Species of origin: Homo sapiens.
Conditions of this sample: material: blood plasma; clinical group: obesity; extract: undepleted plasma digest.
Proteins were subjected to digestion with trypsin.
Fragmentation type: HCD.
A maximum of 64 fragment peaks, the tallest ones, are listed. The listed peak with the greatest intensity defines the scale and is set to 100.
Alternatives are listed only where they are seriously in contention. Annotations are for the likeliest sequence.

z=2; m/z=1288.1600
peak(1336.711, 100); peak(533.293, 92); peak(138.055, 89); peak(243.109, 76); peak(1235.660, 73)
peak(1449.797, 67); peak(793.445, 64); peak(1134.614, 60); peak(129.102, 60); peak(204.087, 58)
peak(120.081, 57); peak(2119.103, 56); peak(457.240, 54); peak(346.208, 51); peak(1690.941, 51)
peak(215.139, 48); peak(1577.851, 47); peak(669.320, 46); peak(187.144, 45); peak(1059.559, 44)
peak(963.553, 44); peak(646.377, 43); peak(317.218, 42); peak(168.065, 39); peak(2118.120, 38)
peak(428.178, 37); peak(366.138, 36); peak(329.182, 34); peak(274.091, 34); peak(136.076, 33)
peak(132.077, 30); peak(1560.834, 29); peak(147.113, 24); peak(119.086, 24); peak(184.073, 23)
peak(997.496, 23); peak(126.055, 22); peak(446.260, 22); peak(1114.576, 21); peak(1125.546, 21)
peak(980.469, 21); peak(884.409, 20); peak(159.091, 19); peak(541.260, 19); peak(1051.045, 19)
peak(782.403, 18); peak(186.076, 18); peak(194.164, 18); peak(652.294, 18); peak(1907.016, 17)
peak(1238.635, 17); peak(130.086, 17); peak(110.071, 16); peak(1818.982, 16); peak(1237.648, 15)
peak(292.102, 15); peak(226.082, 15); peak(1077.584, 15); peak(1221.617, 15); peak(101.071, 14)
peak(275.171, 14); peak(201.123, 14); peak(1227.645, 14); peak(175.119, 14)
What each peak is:
Q immonium: 101.071
F immonium: 120.081
y1-H2O: 129.102
y1-NH3: 130.086
y1: 147.113
a2: 187.144
internal-LS: 201.123
b2: 215.139
internal-NQ: 243.109
y3: 317.218
b3: 329.182
internal-QPDS: 428.178
y4: 446.260
b4: 457.240
y5: 533.293
internal-PDSQL: 541.260
y6: 646.377
b6-NH3: 652.294
b6: 669.320
y7: 793.445
b8: 884.409
y9: 963.553
b9-NH3: 980.469
b9: 997.496
y20-NH3^2: 1051.045
y20^2: 1059.559
y10: 1077.584
y21-H2O^2: 1114.576
b10: 1125.546
y11: 1134.614
b11-NH3: 1221.617
y12: 1235.660
b11: 1238.635
y13: 1336.711
y14: 1449.797
y15-NH3: 1560.834
y15: 1577.851
y16: 1690.941
y17: 1818.982
y20: 2118.120
Best candidate: TLNQPDSQLQLTTGNGLFLSEGLK as its M+1 isotope
Match confidence: probable
Modified residues: none; Calculated mass: 2573.3337 Da; Organism: Homo sapiens; Stretches of unproven order: T1-L2, P5-D6, G16-L17, G22-L23